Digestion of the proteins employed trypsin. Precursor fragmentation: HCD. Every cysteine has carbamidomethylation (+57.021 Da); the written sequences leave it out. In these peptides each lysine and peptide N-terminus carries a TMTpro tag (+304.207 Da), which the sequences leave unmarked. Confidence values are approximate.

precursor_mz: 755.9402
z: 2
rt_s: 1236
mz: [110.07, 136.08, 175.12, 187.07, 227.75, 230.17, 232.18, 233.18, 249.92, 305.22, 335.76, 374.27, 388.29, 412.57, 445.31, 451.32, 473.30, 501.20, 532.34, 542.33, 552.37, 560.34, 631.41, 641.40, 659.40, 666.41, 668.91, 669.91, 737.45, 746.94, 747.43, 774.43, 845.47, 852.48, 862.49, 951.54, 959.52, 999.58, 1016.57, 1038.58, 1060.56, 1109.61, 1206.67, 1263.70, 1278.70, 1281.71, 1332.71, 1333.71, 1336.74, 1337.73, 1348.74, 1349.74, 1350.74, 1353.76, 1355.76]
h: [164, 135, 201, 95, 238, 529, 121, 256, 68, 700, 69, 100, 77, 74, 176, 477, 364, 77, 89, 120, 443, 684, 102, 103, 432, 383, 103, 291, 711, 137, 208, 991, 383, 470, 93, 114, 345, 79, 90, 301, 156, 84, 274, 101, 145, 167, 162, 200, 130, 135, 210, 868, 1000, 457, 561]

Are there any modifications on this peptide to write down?
No, there is none to report.

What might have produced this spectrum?
PASVDANTK [99%]

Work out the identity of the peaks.
b5 (774.43); y4 (737.45); whole tag (305.22); b3 (560.34); y1 (451.32); y5 (852.48); y2 (552.37); b4 (659.40); y3 (666.41); b6 (845.47); b2 (473.30); b7 (959.52); y7 (1038.58); precursor-NH3^2 (747.43); a2 (445.31); b8 (1060.56); precursor-H2O^2 (746.94); b3-H2O (542.33); y6 (951.54); b4-H2O (641.40); a4 (631.41); a1 (374.27); DA internal (187.07); a3 (532.34); y8 (1109.61)

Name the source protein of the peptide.
Mediator of RNA polymerase II transcription subunit 25 (MED25, Q71SY5), residues 414 to 422.